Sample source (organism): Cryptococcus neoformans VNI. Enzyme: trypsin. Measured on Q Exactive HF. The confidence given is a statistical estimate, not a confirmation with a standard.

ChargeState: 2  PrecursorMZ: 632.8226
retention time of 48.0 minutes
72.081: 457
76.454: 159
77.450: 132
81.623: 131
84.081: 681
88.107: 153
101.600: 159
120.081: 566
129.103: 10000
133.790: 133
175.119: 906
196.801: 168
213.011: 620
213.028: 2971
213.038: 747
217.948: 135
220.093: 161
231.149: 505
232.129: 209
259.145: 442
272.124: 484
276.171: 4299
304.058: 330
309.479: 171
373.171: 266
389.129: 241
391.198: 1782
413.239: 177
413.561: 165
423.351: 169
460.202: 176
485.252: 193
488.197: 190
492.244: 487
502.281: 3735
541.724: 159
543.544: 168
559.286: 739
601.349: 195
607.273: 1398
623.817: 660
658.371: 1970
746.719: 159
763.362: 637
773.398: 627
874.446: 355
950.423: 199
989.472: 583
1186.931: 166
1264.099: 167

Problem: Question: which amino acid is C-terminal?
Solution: It is arginine (R).

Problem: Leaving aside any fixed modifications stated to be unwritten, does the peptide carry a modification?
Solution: The answer is no.

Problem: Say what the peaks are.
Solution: 175.12 is y1 | 502.28 is y4 | 601.35 is y5 | 658.37 is y6 | 773.40 is y7 | 874.45 is y8 | 989.47 is y9 | 559.29 is y10^2 | 276.17 is b2 | 391.20 is b3 | 492.24 is b4 | 607.27 is b5 | 763.36 is b7 | 485.25 is y4-17 | 259.15 is b2-17 | 623.82 is p-18^2 | 272.12 is int(DGV) | 373.17 is int(TDGV) | 389.13 is int(DTDG) | 460.20 is int(KDTD) | 72.08 is imm. V | 84.08 is imm. K-17 | 120.08 is imm. F

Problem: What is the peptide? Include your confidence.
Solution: FKDTDGVPMVR
Match confidence: very strong, 99%
Lower-ranked matches: none in contention

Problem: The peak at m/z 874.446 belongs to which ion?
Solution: m/z 874.446 represents y8, namely the last 8 residues (TDGVPMVR), charge 1+.

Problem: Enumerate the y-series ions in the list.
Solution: y1, y4, y5, y6, y7, y8, y9 and y10.